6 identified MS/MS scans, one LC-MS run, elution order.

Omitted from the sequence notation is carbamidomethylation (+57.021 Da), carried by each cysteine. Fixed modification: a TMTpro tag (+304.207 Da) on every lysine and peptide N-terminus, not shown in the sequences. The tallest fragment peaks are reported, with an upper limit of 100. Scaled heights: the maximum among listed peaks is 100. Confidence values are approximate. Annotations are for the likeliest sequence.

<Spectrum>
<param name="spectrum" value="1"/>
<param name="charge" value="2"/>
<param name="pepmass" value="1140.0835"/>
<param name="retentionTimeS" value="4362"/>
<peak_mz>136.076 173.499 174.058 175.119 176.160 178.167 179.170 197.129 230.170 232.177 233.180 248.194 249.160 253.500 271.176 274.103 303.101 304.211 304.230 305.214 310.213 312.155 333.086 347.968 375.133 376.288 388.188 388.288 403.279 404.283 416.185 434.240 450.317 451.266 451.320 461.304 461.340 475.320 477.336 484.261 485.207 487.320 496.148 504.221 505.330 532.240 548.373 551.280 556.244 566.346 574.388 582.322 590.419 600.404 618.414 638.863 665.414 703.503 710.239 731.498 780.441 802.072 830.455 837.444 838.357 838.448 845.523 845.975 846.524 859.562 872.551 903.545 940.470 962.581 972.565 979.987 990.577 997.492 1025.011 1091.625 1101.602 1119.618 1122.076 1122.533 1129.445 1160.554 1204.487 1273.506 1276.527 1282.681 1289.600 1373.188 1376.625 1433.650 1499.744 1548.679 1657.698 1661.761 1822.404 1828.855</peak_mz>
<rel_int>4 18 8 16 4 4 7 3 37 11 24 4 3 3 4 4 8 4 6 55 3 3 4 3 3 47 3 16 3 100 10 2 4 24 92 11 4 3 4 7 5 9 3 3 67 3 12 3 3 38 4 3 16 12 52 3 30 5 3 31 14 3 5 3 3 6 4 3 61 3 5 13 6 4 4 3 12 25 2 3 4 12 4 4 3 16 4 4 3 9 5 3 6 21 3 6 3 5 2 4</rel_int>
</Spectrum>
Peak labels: Imm-Y at 136.076; int GSE at 274.103; intact tag at 305.214; int GCD at 333.086; int CDV at 375.133; a1 at 376.288; b1 at 404.283; y1 at 451.320; a2 at 477.336; b2-H2O at 487.320; int YGCD at 496.148; b2 at 505.330; y2 at 566.346; a3 at 590.419; b3-H2O at 600.404; b3 at 618.414; y3 at 665.414; a4 at 703.503; b4 at 731.498; y4 at 780.441; b5 at 846.524; b6 at 903.545; y5 at 940.470; a7 at 962.581; b7-H2O at 972.565; b7 at 990.577; y6 at 997.492; a8 at 1091.625; b8-H2O at 1101.602; b8 at 1119.618; y7 at 1160.554; b9 at 1282.681; y8 at 1289.600; y9 at 1376.625; y10 at 1433.650; b11 at 1499.744; y11 at 1548.679; y12 at 1661.761; b14 at 1828.855
Ranked matches: {"VTLLDGSEYGCDVDK": 0.99}
Mass error: -5.4 ppm
Share of listed intensity explained: 69%
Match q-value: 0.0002
Neutral mass: 2278.152 Da

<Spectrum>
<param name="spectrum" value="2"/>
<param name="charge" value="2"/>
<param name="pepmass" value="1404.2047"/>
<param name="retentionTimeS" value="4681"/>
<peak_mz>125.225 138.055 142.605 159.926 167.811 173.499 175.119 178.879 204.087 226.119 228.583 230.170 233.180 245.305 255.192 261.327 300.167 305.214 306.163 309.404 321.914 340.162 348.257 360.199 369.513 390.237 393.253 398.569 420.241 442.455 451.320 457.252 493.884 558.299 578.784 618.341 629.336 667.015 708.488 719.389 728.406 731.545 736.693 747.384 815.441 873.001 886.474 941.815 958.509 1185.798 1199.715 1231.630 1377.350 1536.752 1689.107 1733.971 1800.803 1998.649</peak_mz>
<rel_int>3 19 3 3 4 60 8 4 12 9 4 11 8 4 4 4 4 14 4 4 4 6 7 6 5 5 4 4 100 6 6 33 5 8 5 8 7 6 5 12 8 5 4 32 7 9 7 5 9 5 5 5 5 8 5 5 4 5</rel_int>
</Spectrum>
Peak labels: y1 at 175.119; int PQ at 226.119; intact tag at 305.214; int PQN at 340.162; y4 at 360.199; b1 at 420.241; y5 at 457.252; y6 at 558.299; b3 at 618.341; y7 at 629.336; a4 at 719.389; y8 at 728.406; b4 at 747.384; y9 at 815.441; y10 at 886.474
Ranked matches: {"DPTEPQNSVFGTCLAASVATPGAGR": 0.90}
Mass error: +2.4 ppm
Share of listed intensity explained: 47%
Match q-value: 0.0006
From protein: Plexin-B2 (Plxnb2, A6K7K6)
Species: Rattus norvegicus
Neutral mass: 2806.395 Da

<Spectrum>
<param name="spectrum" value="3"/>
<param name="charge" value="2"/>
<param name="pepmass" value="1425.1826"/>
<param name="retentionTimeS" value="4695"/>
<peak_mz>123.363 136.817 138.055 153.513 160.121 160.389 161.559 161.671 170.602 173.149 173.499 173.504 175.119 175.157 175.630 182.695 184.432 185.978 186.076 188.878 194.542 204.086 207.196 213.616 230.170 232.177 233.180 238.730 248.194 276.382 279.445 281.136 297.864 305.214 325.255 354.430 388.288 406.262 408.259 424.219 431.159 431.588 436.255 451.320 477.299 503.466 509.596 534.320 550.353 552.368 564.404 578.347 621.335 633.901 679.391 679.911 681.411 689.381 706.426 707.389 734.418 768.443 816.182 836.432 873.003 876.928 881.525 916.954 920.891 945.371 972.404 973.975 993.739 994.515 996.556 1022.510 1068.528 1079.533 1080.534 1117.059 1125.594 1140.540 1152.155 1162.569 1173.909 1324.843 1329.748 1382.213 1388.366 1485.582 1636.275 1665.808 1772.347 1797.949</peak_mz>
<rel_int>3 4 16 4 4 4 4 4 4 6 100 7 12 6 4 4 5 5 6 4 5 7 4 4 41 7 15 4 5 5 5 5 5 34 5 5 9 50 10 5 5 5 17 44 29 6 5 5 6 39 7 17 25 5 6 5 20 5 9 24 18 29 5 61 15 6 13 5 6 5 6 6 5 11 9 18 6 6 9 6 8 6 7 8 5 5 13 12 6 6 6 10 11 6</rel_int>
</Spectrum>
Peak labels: intact tag at 305.214; b1 at 406.262; int EDW at 431.159; y1 at 451.320; b2 at 477.299; a3 at 550.353; y2 at 552.368; b3 at 578.347; a4 at 679.391; y3 at 681.411; b4-H2O at 689.381; b4 at 707.389; y4 at 768.443; b5 at 836.432; y5 at 881.525; a6 at 994.515; y6 at 996.556; b6 at 1022.510; b7 at 1079.533; y7 at 1125.594; b8-H2O at 1162.569
Ranked matches: {"TATEEWGTEDWNEDLSETK": 0.99}
Mass error: -1.0 ppm
Share of listed intensity explained: 41%
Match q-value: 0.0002
From protein: Ubiquitin associated protein 2-like (Ubap2l, A0A8I5ZUK2)
Species: Rattus norvegicus
Neutral mass: 2848.351 Da

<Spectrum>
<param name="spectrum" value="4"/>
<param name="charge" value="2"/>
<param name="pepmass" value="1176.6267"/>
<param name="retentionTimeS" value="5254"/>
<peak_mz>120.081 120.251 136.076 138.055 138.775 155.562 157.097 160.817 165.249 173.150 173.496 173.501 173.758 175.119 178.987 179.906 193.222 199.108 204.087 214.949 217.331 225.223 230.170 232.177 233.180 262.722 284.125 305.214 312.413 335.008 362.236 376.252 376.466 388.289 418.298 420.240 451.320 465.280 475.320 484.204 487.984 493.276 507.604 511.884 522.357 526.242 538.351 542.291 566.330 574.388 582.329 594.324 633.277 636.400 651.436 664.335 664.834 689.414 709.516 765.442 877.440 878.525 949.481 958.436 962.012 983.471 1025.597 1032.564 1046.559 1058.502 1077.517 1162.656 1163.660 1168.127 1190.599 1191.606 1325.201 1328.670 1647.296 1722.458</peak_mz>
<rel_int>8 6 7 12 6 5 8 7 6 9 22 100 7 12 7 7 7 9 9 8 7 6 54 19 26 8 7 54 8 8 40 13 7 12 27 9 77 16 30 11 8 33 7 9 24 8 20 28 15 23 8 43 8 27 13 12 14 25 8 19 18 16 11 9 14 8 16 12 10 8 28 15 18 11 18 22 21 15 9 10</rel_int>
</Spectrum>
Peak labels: Imm-F at 120.081; int PGE at 284.125; intact tag at 305.214; b1 at 362.236; y1 at 451.320; a2 at 465.280; int PGEAE at 484.204; b2 at 493.276; y2 at 522.357; a3 at 566.330; b3 at 594.324; y3 at 636.400; b10++ at 664.335; b10++ isotope at 664.834; y4 at 765.442; b6 at 877.440; y5 at 878.525; y6 at 1025.597; b8 at 1077.517; y7 at 1162.656; y7 isotope at 1163.660; parent-NH3++ at 1168.127; b9 at 1190.599; b9 isotope at 1191.606
Ranked matches: {"GMTPGEAEIHFLENAK": 0.99}
Mass error: -2.2 ppm
Share of listed intensity explained: 42%
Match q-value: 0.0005
From protein: Band 4.1-like protein 1 (Epb41l1, Q9WTP0)
Species: Rattus norvegicus
Neutral mass: 2351.239 Da

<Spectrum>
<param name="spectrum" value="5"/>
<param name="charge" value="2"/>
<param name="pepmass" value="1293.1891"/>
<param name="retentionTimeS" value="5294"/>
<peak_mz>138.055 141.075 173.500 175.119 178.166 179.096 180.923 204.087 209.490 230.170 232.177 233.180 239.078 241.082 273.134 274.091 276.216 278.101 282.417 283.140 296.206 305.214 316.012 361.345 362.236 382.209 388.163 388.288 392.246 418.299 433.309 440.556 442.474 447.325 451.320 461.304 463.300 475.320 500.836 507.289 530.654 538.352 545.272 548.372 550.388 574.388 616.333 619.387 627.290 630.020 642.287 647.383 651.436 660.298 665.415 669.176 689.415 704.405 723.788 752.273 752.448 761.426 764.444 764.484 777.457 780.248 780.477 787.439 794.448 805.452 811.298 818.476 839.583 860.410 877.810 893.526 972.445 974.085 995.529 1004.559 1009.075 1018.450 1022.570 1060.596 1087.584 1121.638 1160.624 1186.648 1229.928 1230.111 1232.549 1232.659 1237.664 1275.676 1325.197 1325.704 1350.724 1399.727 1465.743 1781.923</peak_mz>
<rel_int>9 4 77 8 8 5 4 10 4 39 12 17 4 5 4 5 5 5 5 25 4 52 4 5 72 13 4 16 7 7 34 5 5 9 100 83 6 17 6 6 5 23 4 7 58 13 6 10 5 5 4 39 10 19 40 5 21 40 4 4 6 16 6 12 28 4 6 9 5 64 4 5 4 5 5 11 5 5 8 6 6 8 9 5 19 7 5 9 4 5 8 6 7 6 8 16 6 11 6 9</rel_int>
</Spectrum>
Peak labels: int PGQ at 283.140; intact tag at 305.214; b1 at 362.236; int PGQV at 382.209; a2 at 433.309; y1 at 451.320; b2 at 461.304; int PGQVY at 545.272; y2 at 550.388; a3 at 619.387; b3 at 647.383; int PGQVYD at 660.298; y3 at 665.415; b4 at 704.405; y4 at 764.484; a5 at 777.457; b5-H2O at 787.439; b5 at 805.452; y5 at 893.526; y6-H2O at 1004.559; y6 at 1022.570; b8 at 1087.584; y7 at 1121.638; b9 at 1186.648; y9 at 1399.727
Ranked matches: {"GVWGTPGQVYDVEEVDVK": 0.99}
Mass error: -1.3 ppm
Share of listed intensity explained: 55%
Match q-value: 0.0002
From protein: Programmed cell death protein 4 (Pdcd4, Q9JID1)
Species: Rattus norvegicus
Neutral mass: 2584.364 Da

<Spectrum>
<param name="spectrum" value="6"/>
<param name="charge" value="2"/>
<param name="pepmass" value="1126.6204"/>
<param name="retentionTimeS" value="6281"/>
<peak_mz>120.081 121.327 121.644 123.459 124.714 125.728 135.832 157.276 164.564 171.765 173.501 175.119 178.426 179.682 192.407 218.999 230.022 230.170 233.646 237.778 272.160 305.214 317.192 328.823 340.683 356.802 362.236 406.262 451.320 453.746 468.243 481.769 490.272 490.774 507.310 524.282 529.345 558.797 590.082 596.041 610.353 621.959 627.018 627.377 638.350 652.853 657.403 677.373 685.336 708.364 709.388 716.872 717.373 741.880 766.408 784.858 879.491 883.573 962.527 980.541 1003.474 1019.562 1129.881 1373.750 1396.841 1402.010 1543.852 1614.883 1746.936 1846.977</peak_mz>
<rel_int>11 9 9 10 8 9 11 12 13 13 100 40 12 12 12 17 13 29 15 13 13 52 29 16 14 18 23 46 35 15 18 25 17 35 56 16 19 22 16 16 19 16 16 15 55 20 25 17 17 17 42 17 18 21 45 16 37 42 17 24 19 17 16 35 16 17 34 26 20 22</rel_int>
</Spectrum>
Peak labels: y1 at 175.119; int GLT at 272.160; intact tag at 305.214; y3 at 317.192; b1 at 406.262; b2 at 507.310; y5 at 529.345; a3 at 610.353; b3 at 638.350; y6 at 657.403; b4 at 709.388; b5 at 766.408; b6 at 879.491; y8 at 883.573; b7-H2O at 962.527; b7 at 980.541; y12 at 1373.750; y14 at 1543.852; y15 at 1614.883; y17 at 1846.977
Ranked matches: {"TTMAGLTMEELIQLVAAR": 0.99}
Mass error: +1.0 ppm
Share of listed intensity explained: 43%
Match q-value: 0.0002
From protein: Ring finger protein 214 (Rnf214, D4A3V4)
Species: Rattus norvegicus
Neutral mass: 2251.226 Da

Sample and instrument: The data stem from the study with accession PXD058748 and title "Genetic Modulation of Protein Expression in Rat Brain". Source species: Rattus norvegicus. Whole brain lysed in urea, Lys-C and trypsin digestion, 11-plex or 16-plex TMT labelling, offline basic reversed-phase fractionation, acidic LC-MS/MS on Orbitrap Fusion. Experimental condition: material: whole brain. The digestion used trypsin. Fragmentation: HCD; instrument: Orbitrap Fusion.